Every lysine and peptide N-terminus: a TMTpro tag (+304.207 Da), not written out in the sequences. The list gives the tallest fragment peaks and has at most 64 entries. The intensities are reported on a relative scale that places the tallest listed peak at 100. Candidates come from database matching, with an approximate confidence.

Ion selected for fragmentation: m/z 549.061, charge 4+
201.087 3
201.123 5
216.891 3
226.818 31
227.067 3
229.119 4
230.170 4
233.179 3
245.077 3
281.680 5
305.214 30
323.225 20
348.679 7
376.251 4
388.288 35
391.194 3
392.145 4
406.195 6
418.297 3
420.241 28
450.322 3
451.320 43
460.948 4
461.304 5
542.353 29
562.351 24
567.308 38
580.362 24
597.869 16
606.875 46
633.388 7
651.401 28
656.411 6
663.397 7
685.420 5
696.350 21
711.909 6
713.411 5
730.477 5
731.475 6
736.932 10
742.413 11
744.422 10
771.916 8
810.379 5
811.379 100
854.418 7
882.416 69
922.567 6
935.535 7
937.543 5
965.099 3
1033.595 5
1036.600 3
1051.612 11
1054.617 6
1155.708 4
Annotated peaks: int. AE at 201.087, int. VE-28 at 201.123, int. ED-18 at 227.067, int. VE at 229.119, int. ED at 245.077, y2-18^2+ at 281.680, tag ion at 305.214, int. FED at 392.145, b1 at 420.241, y1 at 451.320, y4^2+ at 542.353, y2-18 at 562.351, b2 at 567.308, y2 at 580.362, y5-18^2+ at 597.869, y5^2+ at 606.875, y3-18 at 633.388, y3 at 651.401, y6^2+ at 656.411, b3 at 696.350, b8^2+ at 771.916, b4 at 811.379, a5 at 854.418, b5 at 882.416
Sequence: DFEDAVEKAEK
Conf.: confident
Also possible: nothing close
PTMs: only the fixed ones
Elemental formula: C79[13C]21H160N16[15N]6O31
Calculated monoisotopic mass: 2192.2146 Da
Backbone bonds with an ion: 10 of 10
Residues whose order the peaks leave open: none

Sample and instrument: Peptides were produced with trypsin as the protease. Instrument of acquisition: Orbitrap Fusion Lumos.